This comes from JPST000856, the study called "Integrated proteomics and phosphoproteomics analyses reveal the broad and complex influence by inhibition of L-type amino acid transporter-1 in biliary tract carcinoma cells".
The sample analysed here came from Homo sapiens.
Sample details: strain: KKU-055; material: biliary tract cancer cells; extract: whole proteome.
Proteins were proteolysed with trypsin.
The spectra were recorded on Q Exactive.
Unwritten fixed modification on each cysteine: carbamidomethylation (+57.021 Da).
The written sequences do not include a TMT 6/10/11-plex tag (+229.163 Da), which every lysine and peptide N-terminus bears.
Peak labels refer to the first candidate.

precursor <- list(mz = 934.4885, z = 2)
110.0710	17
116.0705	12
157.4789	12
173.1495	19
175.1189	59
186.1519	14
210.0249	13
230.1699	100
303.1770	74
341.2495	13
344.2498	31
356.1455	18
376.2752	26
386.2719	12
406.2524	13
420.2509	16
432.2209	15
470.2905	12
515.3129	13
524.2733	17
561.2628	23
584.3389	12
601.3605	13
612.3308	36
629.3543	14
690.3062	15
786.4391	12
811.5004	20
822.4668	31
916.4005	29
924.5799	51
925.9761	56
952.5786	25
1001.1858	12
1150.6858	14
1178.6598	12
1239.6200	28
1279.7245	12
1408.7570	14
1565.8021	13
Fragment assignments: 175.1189 -> y1 +R | 303.1770 -> y2 +Q | 432.2209 -> y3 +E | 561.2628 -> y4 +E | 690.3062 -> y5 +E | 916.4005 -> y7 +PE | 1239.6200 -> y10 +PLL | 386.2719 -> b1 +R | 515.3129 -> b2 +E | 629.3543 -> b3 +N | 952.5786 -> b6 +PLL | 1565.8021 -> b11 | 612.3308 -> b3-NH3 | 822.4668 -> b5-NH3 | 601.3605 -> a3 | 924.5799 -> a6 | 925.9761 -> p-NH3++ | 356.1455 -> PEE internal | 230.1699 -> whole tag
Top candidate: RENPLLPEEEEQR (0.99)
Modifications: only the fixed ones; Elemental formula: C76[13C]4H131N22[15N]O28; Matched intensity: 66%; Bonds covered: 9 of 12; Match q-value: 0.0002; Protein: Eukaryotic translation initiation factor 4 gamma 2 (EIF4G2, P78344); Residues: 188-200; Protein's organism: Homo sapiens